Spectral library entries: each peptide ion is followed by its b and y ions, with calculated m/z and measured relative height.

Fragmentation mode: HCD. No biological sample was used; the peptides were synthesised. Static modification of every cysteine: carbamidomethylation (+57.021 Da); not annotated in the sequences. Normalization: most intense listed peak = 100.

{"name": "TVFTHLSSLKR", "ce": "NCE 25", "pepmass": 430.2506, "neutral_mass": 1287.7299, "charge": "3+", "x": [175.119, 201.123, 420.756, 471.280, 503.330, 544.814, 590.362, 594.348, 703.446, 840.505], "h": [2, 13, 22, 12, 2, 100, 9, 7, 7, 2], "annotation": ["y1", "b2", "y7^2", "y8^2", "y4", "y9^2", "y5", "y10^2", "y6", "y7"]}

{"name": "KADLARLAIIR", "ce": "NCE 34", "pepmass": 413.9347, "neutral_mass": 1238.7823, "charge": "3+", "x": [175.119, 288.203, 401.287, 406.777, 463.319, 472.324, 520.832, 556.351, 585.408], "h": [12, 2, 2, 3, 35, 5, 31, 100, 5], "annotation": ["y1", "y2", "y3", "y7^2", "y8^2", "y4", "y9^2", "y10^2", "y5"]}

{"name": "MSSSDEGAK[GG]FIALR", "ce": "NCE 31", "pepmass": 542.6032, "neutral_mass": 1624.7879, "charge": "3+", "x": [175.119, 219.080, 288.203, 306.112, 310.200, 359.240, 431.269, 466.787, 472.324, 495.298, 508.171, 559.819, 617.333, 619.393, 637.213, 660.849, 694.235, 704.365, 747.881, 765.272, 861.531, 932.568, 989.589, 1007.410, 1118.632, 1233.659, 1320.691], "h": [27, 32, 21, 1, 2, 81, 19, 6, 59, 13, 4, 10, 15, 100, 1, 23, 2, 39, 61, 3, 31, 14, 41, 2, 8, 6, 2], "annotation": ["y1", "b2", "y2", "b3", "y5^2", "y3", "y6^2", "y7^2", "y4", "y8^2", "b5", "y9^2", "y10^2", "y5", "b6", "y11^2", "b7", "y12^2", "y13^2", "b8", "y6", "y7", "y8", "b9", "y9", "y10", "y11"]}

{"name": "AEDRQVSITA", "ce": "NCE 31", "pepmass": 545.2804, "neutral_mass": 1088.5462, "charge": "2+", "x": [191.103, 201.087, 300.640, 304.187, 350.175, 393.691, 450.233, 472.215, 500.757, 600.274, 699.342, 786.374, 889.474, 899.458, 1000.506], "h": [100, 7, 2, 3, 3, 13, 2, 5, 25, 10, 29, 65, 4, 77, 3], "annotation": ["y2", "b2", "b5^2", "y3", "b6^2", "b7^2", "b8^2", "b4", "b9^2", "b5", "b6", "b7", "y8", "b8", "b9"]}

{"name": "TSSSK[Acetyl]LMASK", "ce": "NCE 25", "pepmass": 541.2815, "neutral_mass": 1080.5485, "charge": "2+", "x": [147.113, 189.087, 234.145, 276.119, 305.182, 360.210, 363.151, 403.726, 436.222, 447.242, 490.758, 533.257, 549.307, 646.341, 719.412, 777.381, 806.444, 848.418, 893.476, 980.508], "h": [7, 48, 13, 2, 20, 2, 1, 6, 22, 37, 16, 4, 24, 4, 15, 3, 34, 2, 100, 12], "annotation": ["y1", "b2", "y2", "b3", "y3", "y6^2", "b4", "y7^2", "y4", "y8^2", "y9^2", "b5", "y5", "b6", "y6", "b7", "y7", "b8", "y8", "y9"]}

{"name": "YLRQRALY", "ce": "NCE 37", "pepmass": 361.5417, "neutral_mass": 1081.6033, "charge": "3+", "x": [182.081, 277.155, 295.165, 359.211, 394.730, 403.735, 433.256, 451.272, 460.277, 522.303, 561.314, 650.362, 788.453], "h": [32, 4, 2, 100, 14, 11, 5, 2, 38, 3, 4, 11, 3], "annotation": ["y1", "b2", "y2", "b5^2", "b6^2", "y6^2", "b3", "b7^2", "y7^2", "y4", "b4", "y5", "b6"]}

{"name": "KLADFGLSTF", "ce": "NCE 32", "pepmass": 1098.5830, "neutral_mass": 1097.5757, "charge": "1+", "x": [166.086, 242.186, 267.134, 313.223, 354.166, 428.250, 467.250, 575.319, 632.340, 671.340, 745.424, 832.456, 857.404, 933.504], "h": [10, 15, 13, 47, 8, 91, 5, 59, 51, 10, 100, 46, 3, 23], "annotation": ["y1", "b2", "y2", "b3", "y3", "b4", "y4", "b5", "b6", "y6", "b7", "b8", "y8", "b9"]}

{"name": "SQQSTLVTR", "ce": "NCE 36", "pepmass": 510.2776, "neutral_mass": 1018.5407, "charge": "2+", "x": [175.119, 216.098, 276.167, 344.156, 375.235, 488.319, 589.367, 676.399, 804.457], "h": [25, 53, 20, 5, 22, 19, 26, 76, 100], "annotation": ["y1", "b2", "y2", "b3", "y3", "y4", "y5", "y6", "y7"]}

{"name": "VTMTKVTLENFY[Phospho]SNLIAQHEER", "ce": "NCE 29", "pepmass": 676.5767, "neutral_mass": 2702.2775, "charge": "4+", "x": [175.119, 201.123, 304.162, 385.183, 433.204, 441.725, 498.267, 529.571, 561.307, 570.263, 598.805, 698.322, 720.319, 769.359, 791.381, 793.854, 835.061, 850.875, 868.744, 882.443, 915.396, 1003.549, 1022.462, 1071.996, 1117.592], "h": [21, 94, 18, 26, 20, 10, 14, 24, 17, 31, 35, 25, 58, 100, 28, 38, 39, 33, 34, 58, 21, 14, 25, 13, 13], "annotation": ["y1", "b2", "y2", "y6^2", "y3", "y7^2", "y8^2", "y12^3", "b5", "y4", "y10^2", "y5", "y11^2", "y6", "y19^3", "y12^2", "y20^3", "y13^2", "y21^3", "y7", "y14^2", "b9", "y16^2", "y17^2", "b10"]}

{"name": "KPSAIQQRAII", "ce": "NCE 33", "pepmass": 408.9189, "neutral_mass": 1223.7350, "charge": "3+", "x": [132.102, 157.097, 226.155, 245.186, 313.187, 377.216, 384.224, 455.267, 472.324, 490.785, 497.308, 547.327, 600.383, 625.367, 728.441, 980.564], "h": [81, 3, 32, 5, 6, 1, 100, 76, 18, 70, 45, 19, 54, 5, 21, 3], "annotation": ["y1", "b3^2", "b2", "y2", "b3", "b7^2", "b4", "b8^2", "y4", "b9^2", "b5", "b10^2", "y5", "b6", "y6", "b9"]}

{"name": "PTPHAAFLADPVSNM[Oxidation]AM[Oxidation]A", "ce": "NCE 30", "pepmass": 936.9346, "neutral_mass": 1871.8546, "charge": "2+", "x": [199.108, 237.090, 308.127, 433.219, 455.163, 504.257, 511.259, 559.785, 569.206, 575.294, 609.319, 656.238, 709.857, 722.362, 783.375, 789.358, 818.893, 835.446, 852.359, 892.411, 906.483, 967.386, 1021.510, 1118.563, 1217.631, 1304.663, 1418.706], "h": [7, 58, 38, 17, 18, 24, 5, 5, 12, 29, 6, 22, 8, 36, 19, 10, 12, 33, 44, 4, 39, 7, 100, 6, 32, 7, 7], "annotation": ["b2", "y2", "y3", "b4", "y4", "b5", "b10^2", "b11^2", "y5", "b6", "b12^2", "y6", "b14^2", "b7", "b15^2", "y15^2", "b16^2", "b8", "y8", "b17^2", "b9", "y9", "b10", "b11", "b12", "b13", "b14"]}